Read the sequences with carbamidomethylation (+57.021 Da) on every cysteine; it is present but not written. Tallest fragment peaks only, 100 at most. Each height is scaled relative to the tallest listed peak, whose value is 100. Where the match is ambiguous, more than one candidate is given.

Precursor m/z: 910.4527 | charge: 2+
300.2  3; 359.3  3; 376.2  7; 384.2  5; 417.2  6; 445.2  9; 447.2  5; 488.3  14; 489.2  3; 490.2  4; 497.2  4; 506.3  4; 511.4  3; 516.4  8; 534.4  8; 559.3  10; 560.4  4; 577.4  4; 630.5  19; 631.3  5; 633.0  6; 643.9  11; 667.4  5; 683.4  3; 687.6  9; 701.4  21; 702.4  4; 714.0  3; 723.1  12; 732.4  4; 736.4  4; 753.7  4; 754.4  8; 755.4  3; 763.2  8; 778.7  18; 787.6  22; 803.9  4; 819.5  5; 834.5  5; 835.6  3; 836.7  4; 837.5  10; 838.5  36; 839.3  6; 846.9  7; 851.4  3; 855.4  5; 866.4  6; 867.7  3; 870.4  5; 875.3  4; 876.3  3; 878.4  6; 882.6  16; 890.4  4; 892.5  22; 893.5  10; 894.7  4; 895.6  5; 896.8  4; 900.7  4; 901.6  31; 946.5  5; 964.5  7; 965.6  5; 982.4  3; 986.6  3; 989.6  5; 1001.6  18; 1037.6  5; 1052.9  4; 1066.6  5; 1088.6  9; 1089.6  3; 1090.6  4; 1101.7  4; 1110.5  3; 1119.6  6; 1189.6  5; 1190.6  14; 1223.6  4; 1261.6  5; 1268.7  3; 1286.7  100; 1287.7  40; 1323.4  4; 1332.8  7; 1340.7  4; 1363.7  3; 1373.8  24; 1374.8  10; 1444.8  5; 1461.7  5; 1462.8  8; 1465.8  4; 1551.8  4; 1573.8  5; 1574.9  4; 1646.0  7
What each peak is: 359.3 -> y3; 376.2 -> b3; 447.2 -> b4; 488.3 -> y4; 489.2 -> y4 isotope; 506.3 -> a5; 516.4 -> b5-18; 534.4 -> b5; 559.3 -> y5; 560.4 -> y5 isotope; 630.5 -> y6; 643.9 -> y12^2; 683.4 -> y7-18; 687.6 -> y13^2; 701.4 -> y7; 702.4 -> y7 isotope; 723.1 -> y14^2; 732.4 -> b7; 787.6 -> y15^2; 819.5 -> b8; 838.5 -> y8; 839.3 -> y8 isotope; 901.6 -> parent-18^2; 964.5 -> b9-18; 965.6 -> b9-18 isotope; 1001.6 -> y9; 1088.6 -> y10; 1089.6 -> y10 isotope; 1119.6 -> b10; 1189.6 -> y11; 1190.6 -> b11; 1261.6 -> b12; 1268.7 -> y12-18; 1286.7 -> y12; 1287.7 -> y12 isotope; 1332.8 -> b13; 1373.8 -> y13; 1374.8 -> y13 isotope; 1444.8 -> y14; 1461.7 -> b14; 1573.8 -> y15
Suggested sequence: FVEASPTSYHAAAELAR
Assignment confidence: 99%
Next best: none
Modifications: none
Elemental formula: C81H122N22O26
Precursor error: +0.4 ppm
Bonds covered: 13 of 16
Measured neutral mass: 1818.891 Da
Order not fixed by the main ion series: F1-V2, L15-R17

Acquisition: Taxon: Cutibacterium granulosum DSM 20700. Digestion protease: trypsin. Tandem mass spectra were obtained on Orbitrap Fusion Lumos by means of CID fragmentation. Fragments were measured at unit resolution, so match them within 0.5 m/z.